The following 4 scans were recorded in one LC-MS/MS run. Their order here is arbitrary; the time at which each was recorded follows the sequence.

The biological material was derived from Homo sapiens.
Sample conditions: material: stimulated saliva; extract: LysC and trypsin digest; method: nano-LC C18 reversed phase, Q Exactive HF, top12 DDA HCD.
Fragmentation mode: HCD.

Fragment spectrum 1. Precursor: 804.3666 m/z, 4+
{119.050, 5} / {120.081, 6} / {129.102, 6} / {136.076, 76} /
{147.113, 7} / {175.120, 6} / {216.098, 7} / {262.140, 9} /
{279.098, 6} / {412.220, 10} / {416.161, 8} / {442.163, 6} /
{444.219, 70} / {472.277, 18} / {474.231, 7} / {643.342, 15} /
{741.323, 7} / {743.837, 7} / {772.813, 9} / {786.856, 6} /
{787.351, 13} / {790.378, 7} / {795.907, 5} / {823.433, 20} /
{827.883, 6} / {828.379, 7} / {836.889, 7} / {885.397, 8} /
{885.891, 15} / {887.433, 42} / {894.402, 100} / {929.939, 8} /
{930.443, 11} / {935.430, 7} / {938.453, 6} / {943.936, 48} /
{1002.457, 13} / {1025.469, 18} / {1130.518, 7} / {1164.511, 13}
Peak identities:
b16^2	894.402
immonium Y	136.076
y8^2	444.219
b17^2	943.936
y8	887.433
y8-CH4SO	823.433
y4	472.277
b18^2	1025.469
b16-NH3^2	885.891
y6	643.342
b20^2	1164.511
b14^2	787.351
y9	1002.457
y8-CH4SO^2	412.220
y2	262.140
b16-H2O^2	885.397
int(PM(+15.99)GN)	416.161
b2	216.098
y7	790.378
b15-NH3^2	828.379
b17-NH3^2	935.430
y1	147.113
b15^2	836.889
b13^2	743.837
int(YD)	279.098
b15-H2O^2	827.883
immonium F	120.081
y9-CH4SO	938.453
int(YYD)	442.163
y1-H2O	129.102
Ranked matches: {"TNFNSAHDTDRNLSVDVYYDPM(+15.99)GNPLDK": "almost certain"}
Elution time: 108.4 minutes

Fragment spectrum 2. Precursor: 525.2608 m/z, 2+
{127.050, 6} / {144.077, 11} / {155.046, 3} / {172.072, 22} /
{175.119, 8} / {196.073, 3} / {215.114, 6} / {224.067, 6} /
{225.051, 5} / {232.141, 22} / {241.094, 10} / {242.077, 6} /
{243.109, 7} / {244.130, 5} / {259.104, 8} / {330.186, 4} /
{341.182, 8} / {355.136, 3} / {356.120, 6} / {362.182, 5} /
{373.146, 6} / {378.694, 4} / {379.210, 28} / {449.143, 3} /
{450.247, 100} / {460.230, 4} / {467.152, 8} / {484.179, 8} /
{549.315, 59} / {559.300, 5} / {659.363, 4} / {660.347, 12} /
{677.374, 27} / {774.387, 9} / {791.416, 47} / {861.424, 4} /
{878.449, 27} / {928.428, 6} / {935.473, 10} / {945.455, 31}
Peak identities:
y4	450.247
y5	549.315
y7	791.416
y3	379.210
y8	878.449
y6	677.374
b2	172.072
y2	232.141
y6-NH3	660.347
a2	144.077
y9	935.473
b3-H2O	241.094
y7-NH3	774.387
y1	175.119
b5-NH3	484.179
b3	259.104
int(NQ)	243.109
b4-NH3	356.120
b3-NH3	242.077
b4	373.146
y2-NH3	215.114
y3-NH3	362.182
y8-NH3	861.424
b2-NH3	155.046
b4-H2O	355.136
Ranked matches: {"NGSNQVAFGR": "almost certain"}
Elution time: 44.8 minutes

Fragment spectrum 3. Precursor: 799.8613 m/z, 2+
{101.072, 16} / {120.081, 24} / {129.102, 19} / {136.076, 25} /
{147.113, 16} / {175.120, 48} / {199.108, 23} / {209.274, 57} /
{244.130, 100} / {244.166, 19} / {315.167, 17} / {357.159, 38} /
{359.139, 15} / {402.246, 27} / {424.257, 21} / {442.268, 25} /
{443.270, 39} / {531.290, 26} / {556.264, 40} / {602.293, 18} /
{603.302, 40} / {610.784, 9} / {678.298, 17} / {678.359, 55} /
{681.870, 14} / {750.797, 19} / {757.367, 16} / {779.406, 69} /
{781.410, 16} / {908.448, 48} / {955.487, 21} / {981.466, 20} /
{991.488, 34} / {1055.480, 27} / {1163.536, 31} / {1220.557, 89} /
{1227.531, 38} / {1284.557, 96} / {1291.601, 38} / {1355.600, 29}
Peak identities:
b3	244.130
y11	1284.557
y11-CH4SO	1220.557
y6	779.406
y5	678.359
y7	908.448
y1	175.120
y10	1227.531
y12-CH4SO	1291.601
y8-CH4SO	991.488
y10-CH4SO	1163.536
y12	1355.600
y8	1055.480
y3	402.246
y4	531.290
immonium F	120.081
b4	315.167
y12^2	678.298
Ranked matches: {"SGVAGGDM(+15.99)ETFENIR": "almost certain"}
Elution time: 81.4 minutes

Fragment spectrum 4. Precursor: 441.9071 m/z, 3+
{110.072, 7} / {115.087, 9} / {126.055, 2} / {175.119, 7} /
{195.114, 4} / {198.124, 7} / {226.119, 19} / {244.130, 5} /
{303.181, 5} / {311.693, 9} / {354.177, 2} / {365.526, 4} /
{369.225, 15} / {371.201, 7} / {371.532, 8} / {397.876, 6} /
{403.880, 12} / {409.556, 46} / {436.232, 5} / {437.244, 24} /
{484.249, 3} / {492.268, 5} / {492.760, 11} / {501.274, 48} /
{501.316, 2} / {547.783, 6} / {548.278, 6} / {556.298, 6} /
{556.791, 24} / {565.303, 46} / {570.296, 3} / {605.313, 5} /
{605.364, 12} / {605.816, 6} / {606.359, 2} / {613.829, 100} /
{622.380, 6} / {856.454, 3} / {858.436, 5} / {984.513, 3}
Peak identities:
y11^2	613.829
y9^2	501.274
y10^2	565.303
y11^3	409.556
y8^2	437.244
y10-NH3^2	556.791
int(PQ)	226.119
y3	369.225
y9-NH3^2	492.760
y5^2	311.693
int(PQ-CO)	198.124
immonium H	110.072
y1	175.119
y11-NH3^2 isotope	605.816
y5	622.380
y11-NH3^2	605.313
y5-NH3^2	303.181
p-NH3^3	436.232
b2	195.114
y9-NH3	984.513
y8-NH3	856.454
int(PQQ)	354.177
Ranked matches: {"PPQQGGHPRPPR": "almost certain"}
Elution time: 17.4 minutes